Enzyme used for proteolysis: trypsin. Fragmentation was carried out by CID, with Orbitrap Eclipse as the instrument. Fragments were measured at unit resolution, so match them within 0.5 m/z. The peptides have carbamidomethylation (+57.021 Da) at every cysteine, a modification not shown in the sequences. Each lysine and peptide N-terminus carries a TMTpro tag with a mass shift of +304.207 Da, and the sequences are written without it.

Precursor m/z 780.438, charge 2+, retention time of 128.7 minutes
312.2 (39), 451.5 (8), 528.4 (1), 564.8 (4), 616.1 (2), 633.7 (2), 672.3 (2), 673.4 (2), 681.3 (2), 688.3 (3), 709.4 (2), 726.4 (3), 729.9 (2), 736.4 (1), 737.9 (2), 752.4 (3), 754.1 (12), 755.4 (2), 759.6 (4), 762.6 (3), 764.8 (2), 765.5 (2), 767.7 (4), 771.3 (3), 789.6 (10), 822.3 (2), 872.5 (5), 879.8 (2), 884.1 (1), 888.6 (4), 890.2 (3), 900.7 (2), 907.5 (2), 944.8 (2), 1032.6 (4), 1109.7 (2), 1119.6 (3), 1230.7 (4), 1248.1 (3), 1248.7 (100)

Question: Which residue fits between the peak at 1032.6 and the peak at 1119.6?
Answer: The interval measures 87.0 and matches serine (S), residue mass 87.0.

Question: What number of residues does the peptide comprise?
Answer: A total of 11 residues.

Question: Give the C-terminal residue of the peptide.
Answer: It is valine (V).

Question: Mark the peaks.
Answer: 312.2 -> y3 +PPV; 688.3 -> y6 +CSE; 759.6 -> b4; 872.5 -> b5 +L; 1032.6 -> b6 +C; 1119.6 -> b7 +S; 1248.7 -> b8 +E; 1230.7 -> b8-H2O

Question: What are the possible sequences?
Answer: LEIVLCSEPPV
Conf.: near certain